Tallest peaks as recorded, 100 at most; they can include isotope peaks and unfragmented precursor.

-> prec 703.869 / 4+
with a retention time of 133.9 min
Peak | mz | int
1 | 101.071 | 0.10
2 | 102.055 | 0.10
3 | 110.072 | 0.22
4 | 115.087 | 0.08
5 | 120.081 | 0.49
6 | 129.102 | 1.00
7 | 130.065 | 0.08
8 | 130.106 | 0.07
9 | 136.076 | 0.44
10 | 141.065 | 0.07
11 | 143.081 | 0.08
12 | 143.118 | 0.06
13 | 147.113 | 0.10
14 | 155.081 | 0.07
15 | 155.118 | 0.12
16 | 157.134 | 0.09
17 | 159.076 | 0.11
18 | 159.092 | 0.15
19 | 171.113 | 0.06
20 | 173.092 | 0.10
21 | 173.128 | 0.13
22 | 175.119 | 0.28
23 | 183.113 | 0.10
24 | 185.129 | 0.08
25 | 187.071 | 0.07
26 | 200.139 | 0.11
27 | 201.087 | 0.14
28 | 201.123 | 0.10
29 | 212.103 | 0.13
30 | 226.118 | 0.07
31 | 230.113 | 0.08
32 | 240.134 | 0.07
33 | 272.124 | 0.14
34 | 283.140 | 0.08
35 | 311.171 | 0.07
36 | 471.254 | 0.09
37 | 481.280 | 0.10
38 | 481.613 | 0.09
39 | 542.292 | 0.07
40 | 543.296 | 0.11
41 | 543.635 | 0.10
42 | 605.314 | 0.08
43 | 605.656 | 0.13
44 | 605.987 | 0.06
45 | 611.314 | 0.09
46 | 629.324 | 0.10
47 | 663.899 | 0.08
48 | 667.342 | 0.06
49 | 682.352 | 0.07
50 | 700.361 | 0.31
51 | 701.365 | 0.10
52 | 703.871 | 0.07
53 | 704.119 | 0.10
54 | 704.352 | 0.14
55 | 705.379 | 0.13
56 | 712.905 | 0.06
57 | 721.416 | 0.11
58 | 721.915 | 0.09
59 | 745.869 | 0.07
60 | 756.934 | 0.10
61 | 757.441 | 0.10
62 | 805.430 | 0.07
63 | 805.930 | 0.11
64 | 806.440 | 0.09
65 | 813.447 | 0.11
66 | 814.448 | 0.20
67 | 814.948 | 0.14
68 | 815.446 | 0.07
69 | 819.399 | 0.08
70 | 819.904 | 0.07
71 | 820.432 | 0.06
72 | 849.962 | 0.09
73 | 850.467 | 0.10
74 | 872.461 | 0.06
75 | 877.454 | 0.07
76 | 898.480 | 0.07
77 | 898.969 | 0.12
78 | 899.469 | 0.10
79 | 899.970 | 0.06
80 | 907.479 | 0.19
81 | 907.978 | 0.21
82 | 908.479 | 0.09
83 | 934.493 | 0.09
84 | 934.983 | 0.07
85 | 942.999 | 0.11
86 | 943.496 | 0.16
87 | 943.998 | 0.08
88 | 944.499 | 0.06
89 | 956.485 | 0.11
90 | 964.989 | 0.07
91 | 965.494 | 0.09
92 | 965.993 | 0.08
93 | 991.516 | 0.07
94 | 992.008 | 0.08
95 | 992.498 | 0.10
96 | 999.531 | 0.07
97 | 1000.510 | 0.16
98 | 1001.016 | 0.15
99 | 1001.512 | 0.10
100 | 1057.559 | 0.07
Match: KAEAAASALADADADLEERLKNLRRD
Reliability: fairly confident
Mods: none
Elemental formula: C116H198N38O43
Calculated mass: 2811.4475 Da
Share of listed intensity explained: 42%
Backbone bonds with an ion: 10 of 25
From protein: Charged multivesicular body protein 2a (CHMP2A, O43633)
Position in protein: 197-222
Protein's organism: Homo sapiens
Ion assignments:
102.06	Imm-E
183.11	b2-17
200.14	b2
212.10	AAS-18 internal
230.11	AAS internal
272.12	AEA internal
311.17	b3-18
471.25	b5
481.28	y11^3+
481.61	y11^3+ M+1
542.29	b6
543.30	y13^3+
543.64	y13^3+ M+1
605.31	y15^3+
611.31	b7-18
629.32	b7
667.34	y17^3+
682.35	b8-18
700.36	b8
701.37	b8 M+1
703.87	precursor^4+
704.12	precursor^4+ M+1
712.91	y11-17^2+
721.42	y11^2+
721.92	y11^2+ M+1
805.43	y13-18^2+
805.93	y13-17^2+
813.45	b9
814.45	y13^2+
814.95	y13^2+ M+1
815.45	y13^2+ M+2
898.48	y15-18^2+
898.97	y15-17^2+
899.47	y15-17^2+ M+1
899.97	y15-17^2+ M+2
907.48	y15^2+
907.98	y15^2+ M+1
908.48	y15^2+ M+2
956.49	y16-17^2+
964.99	y16^2+
965.49	y16^2+ M+1
965.99	y16^2+ M+2
991.52	y17-18^2+
1000.51	y17^2+
1001.02	y17^2+ M+1
1001.51	y17^2+ M+2

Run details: The biological source of the sample is Homo sapiens. The sample: material: peripheral blood mononuclear cells; treatment: inflammatory stimulation; extract: cytoplasmic protein fraction; method: Q Exactive, shotgun LC-MS/MS. Frag. method: HCD.